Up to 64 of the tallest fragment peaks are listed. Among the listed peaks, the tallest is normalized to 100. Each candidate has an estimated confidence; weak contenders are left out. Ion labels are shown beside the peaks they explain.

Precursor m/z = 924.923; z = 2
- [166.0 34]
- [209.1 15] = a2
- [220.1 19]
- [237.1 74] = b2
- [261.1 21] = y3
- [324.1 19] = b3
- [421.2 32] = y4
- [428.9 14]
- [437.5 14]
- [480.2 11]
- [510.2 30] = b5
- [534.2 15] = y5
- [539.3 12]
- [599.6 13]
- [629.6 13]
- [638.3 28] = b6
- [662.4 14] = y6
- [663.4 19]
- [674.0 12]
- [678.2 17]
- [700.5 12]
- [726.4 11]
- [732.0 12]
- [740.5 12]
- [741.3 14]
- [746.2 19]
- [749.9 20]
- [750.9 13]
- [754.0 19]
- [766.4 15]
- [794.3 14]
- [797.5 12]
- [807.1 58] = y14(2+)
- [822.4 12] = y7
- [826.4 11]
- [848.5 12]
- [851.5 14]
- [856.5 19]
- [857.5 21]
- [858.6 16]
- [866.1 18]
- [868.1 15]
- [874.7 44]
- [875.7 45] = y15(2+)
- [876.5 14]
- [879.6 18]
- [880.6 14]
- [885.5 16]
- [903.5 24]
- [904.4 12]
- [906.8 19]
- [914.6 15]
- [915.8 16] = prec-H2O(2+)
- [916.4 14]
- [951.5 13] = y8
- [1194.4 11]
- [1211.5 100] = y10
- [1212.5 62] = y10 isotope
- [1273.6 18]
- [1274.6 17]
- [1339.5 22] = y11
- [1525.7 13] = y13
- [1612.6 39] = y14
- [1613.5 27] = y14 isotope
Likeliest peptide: VHSGEKPYEC[Carbamidomethyl]QLC[Carbamidomethyl]GGK - high, 99%
Modified residues: carbamidomethylation on C10 and carbamidomethylation on C13; Formula: C77H121N23O26S2; Theoretical neutral mass: 1847.8295 Da; Intensity explained: 48%; Source protein: Hypermethylated in cancer 2 protein (HIC2, Q96JB3); Residues: 582-597; Precursor neutral mass: 1847.831 Da

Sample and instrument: Biological source: Homo sapiens. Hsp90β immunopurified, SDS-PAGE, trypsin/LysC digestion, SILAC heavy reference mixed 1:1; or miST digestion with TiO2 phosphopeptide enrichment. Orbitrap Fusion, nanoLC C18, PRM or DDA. The instrument used was Orbitrap Fusion. Fragments were measured at unit resolution, so match them within 0.5 m/z.